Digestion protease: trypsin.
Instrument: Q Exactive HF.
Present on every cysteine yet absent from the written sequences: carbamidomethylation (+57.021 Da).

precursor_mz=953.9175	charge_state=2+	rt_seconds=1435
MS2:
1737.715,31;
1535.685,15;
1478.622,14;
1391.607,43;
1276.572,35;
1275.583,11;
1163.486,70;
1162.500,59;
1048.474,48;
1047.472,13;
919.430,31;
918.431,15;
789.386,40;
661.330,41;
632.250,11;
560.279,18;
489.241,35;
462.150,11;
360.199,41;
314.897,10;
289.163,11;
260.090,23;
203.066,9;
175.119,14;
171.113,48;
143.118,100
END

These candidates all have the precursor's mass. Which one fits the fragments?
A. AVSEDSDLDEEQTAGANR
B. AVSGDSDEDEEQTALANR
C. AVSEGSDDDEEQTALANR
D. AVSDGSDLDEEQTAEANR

Choose D, AVSDGSDLDEEQTAEANR. The number of matched b and y ions is 4 for A, 6 for B, 4 for C and 13 for D.

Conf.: 99%
Identified fragments:
143.118: a2
171.113: b2
175.119: y1
203.066: internal-SD
260.090: internal-SDG
289.163: y2
360.199: y3
489.241: y4
560.279: y5
632.250: b7
661.330: y6
789.386: y7
918.431: y8
1047.472: y9
1162.500: y10
1275.583: y11